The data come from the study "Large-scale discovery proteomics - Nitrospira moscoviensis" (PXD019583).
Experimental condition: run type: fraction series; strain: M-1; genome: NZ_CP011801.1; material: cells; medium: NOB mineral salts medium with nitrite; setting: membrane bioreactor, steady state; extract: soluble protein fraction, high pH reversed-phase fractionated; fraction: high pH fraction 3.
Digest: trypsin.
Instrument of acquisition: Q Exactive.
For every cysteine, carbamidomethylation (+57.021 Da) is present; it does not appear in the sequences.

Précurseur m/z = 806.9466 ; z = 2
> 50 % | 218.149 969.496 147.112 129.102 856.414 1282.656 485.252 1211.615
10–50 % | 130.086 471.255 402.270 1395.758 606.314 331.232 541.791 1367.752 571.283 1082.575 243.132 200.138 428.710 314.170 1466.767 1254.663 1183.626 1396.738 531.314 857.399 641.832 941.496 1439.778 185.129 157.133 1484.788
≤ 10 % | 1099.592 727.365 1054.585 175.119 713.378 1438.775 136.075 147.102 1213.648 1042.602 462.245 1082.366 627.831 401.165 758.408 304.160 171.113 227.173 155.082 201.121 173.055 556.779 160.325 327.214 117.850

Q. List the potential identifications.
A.
  VAREDK(fo)EILEALAK (0.90)

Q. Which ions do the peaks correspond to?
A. 129.102 [y1-H2O] | 130.086 [y1-NH3] | 147.112 [y1] | 157.133 [internal AL-CO] | 171.113 [b2] | 185.129 [internal AL] | 200.138 [y2-H2O] | 201.121 [y2-NH3] | 218.149 [y2] | 227.173 [internal IL] | 243.132 [internal EI] | 314.170 [internal LEA] | 327.214 [b3] | 331.232 [y3] | 401.165 [internal EDK(fo)] | 402.270 [y4] | 428.710 [b7^2+] | 485.252 [b8^2+] | 531.314 [y5] | 541.791 [b9^2+] | 571.283 [b5] | 606.314 [b10^2+] | 641.832 [b11^2+] | 713.378 [y12-NH3^2+] | 727.365 [b6] | 856.414 [b7] | 941.496 [a8] | 969.496 [b8] | 1042.602 [y9] | 1054.585 [a9] | 1082.575 [b9] | 1183.626 [a10] | 1211.615 [b10] | 1254.663 [a11] | 1282.656 [b11] | 1367.752 [a12] | 1395.758 [b12] | 1438.775 [a13] | 1439.778 [a13 isotope] | 1466.767 [b13]

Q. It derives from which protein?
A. Peroxiredoxin (bcp2, A0A0K2GIB3), residues 141 to 154.

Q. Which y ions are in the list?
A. y1, y2, y3, y4, y5 and y9.

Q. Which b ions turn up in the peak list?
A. b2, b3, b5, b6, b7, b8, b9, b10, b11, b12 and b13.

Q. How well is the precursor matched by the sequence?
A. We calculate m/z 806.9489, so the error is -2.8 ppm.